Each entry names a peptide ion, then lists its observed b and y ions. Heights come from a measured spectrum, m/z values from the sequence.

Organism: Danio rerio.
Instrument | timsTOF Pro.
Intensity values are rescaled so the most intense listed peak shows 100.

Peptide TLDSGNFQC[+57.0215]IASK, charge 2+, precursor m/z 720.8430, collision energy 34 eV
• [215.139, 100] b2
• [305.182, 98] y3
• [330.166, 57] b3
• [417.198, 23] b4
• [418.266, 43] y4
• [578.297, 66] y5
• [588.262, 94] b6
• [706.355, 72] y6
• [853.424, 94] y7
• [1024.488, 89] y9
• [1111.520, 42] y10
• [1226.547, 36] y11

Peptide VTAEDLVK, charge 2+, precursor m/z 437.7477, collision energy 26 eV
• [246.181, 20] y2
• [359.265, 16] y3
• [401.203, 25] b4
• [474.292, 39] y4
• [516.230, 10] b5
• [603.335, 36] y5
• [629.314, 10] b6
• [674.372, 100] y6
• [775.420, 88] y7

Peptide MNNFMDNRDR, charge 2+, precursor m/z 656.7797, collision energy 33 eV
• [246.091, 37] b2
• [290.146, 18] y2
• [360.134, 100] b3
• [446.247, 32] y3
• [507.202, 55] b4
• [560.290, 58] y4
• [638.242, 18] b5
• [675.317, 7] y5
• [753.269, 34] b6
• [806.357, 16] y6
• [953.426, 13] y7
• [1023.414, 26] b8
• [1067.469, 29] y8
• [1138.440, 31] b9

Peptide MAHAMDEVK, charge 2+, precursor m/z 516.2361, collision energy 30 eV
• [246.181, 61] y2
• [340.144, 100] b3
• [375.224, 21] y3
• [411.181, 94] b4
• [490.251, 45] y4
• [542.221, 21] b5
• [621.291, 33] y5
• [657.248, 46] b6
• [692.328, 31] y6
• [786.291, 31] b7
• [829.387, 22] y7
• [885.359, 13] b8
• [900.424, 23] y8

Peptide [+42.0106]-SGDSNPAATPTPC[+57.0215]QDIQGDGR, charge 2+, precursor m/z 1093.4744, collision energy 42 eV
• [302.098, 28] b3
• [347.167, 25] y3
• [389.130, 23] b4
• [404.189, 60] y4
• [503.173, 45] b5
• [532.247, 13] y5
• [600.226, 26] b6
• [645.331, 24] y6
• [671.263, 50] b7
• [742.300, 100] b8
• [760.358, 46] y7
• [843.348, 74] b9
• [888.417, 11] y8
• [940.401, 11] b10
• [1041.448, 21] b11
• [1145.500, 27] y10
• [1246.548, 10] y11
• [1343.601, 43] y12
• [1444.649, 14] y13